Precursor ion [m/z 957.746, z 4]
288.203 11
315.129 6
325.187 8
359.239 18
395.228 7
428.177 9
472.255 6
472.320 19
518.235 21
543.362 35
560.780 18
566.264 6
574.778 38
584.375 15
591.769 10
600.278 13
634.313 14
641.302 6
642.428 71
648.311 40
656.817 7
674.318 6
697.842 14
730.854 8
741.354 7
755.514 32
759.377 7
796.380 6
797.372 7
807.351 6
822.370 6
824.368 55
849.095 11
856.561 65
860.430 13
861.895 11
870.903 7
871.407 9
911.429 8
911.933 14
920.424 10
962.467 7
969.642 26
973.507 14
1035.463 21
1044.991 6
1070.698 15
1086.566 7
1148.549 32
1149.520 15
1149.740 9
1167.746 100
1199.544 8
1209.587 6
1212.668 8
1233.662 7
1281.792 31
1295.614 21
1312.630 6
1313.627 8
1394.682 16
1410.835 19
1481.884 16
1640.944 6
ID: WGQSHDIPNLFVSDGSVFTTSAAENPTLTIVALAIR
Match confidence: confident
Modified residues: none
Formula: C172H267N45O54
Monoisotopic mass: 3826.9530 Da
Intensity explained: 77%
Cleavages seen: 20 of 35
Source protein: Glucose-methanol-choline oxidoreductase (Pden_4710, A1BB77)
Residues: 477-512
Neutral mass: 3826.955 Da
Order taken from the database: W1-I7, P8-N9, D14-S16, V17-A22, I35-R36
Interpreted peaks: y2 = 288.203; AEN internal = 315.129; IPN internal = 325.187; y3 = 359.239; PNLF internal = 472.255; y4 = 472.320; b9++ = 518.235; y5 = 543.362; b10-NH3++ = 566.264; b10++ = 574.778; y11++ = 584.375; y6 = 642.428; b11++ = 648.311; b12++ = 697.842; b13++ = 741.354; y7 = 755.514; b7-NH3 = 807.351; b7 = 824.368; y8 = 856.561; b16-H2O++ = 861.895; b16++ = 870.903; b16++ M+1 = 871.407; b17-H2O++ = 911.429; b17-NH3++ = 911.933; y9 = 969.642; b9 = 1035.463; y10 = 1070.698; b10 = 1148.549; y11-H2O = 1149.740; y11 = 1167.746; y12 = 1281.792; b11 = 1295.614; b12 = 1394.682; y13 = 1410.835; y14 = 1481.884

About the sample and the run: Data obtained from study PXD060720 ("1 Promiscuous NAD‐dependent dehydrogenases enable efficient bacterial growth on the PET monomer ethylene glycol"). The origin of the sample is Paracoccus denitrificans SD1. Conditions of this sample: material: cells. The enzyme used for digestion was trypsin. Spectra from Orbitrap Exploris 480, fragmentation method HCD.